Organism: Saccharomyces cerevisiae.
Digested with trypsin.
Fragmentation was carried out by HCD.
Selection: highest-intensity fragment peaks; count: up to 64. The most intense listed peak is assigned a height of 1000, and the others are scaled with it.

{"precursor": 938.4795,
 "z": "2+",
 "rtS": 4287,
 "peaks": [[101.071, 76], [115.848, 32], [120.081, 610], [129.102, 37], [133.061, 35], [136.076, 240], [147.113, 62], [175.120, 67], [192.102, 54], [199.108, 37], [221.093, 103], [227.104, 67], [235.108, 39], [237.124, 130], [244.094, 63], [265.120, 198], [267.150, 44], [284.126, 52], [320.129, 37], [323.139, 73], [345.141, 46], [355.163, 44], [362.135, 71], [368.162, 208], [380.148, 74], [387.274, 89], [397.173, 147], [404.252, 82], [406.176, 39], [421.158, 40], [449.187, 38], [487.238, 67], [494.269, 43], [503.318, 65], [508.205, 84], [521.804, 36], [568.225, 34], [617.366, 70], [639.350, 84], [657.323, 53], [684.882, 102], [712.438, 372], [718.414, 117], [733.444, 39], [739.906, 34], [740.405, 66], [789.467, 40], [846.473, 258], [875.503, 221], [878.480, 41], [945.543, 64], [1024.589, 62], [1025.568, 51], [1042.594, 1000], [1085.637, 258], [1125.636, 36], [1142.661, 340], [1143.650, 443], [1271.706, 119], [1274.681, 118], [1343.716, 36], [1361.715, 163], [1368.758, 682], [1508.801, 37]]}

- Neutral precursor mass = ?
  Mass (neutral) 1874.944 Da, computed as (m/z − 1.00728) × 2.

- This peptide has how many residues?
  Its length is 18 residues.

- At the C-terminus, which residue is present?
  Lysine, K.

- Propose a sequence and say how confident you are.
  1) YGFFSMTPVGATNVGSIK (0.90)

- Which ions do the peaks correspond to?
  y11 at 1042.59, imm(F) at 120.08, y12 at 1143.65, y9 at 846.47, imm(Y) at 136.08, b3 at 368.16, y14 at 1361.72, y13 at 1274.68, y7 at 718.41, b2 at 221.09, y4 at 404.25, y6 at 617.37, y5 at 503.32, y10 at 945.54, y11-H2O at 1024.59, y1 at 147.11, y11-NH3 at 1025.57, FS internal at 235.11, y1-H2O at 129.10, SMT internal at 320.13, TP internal at 199.11, y15 at 1508.80, y12-H2O at 1125.64, y11++ at 521.80, y14-H2O at 1343.72
Probably co-isolated: YTDQPEGPIYPLDVLR [z=2] - y1 at 175.12, b2 at 265.12, b3 at 380.15, y3 at 387.27, b4 at 508.21, y6 at 712.44, y7 at 875.50, y9 at 1085.64, y10 at 1142.66, y11 at 1271.71, y12 at 1368.76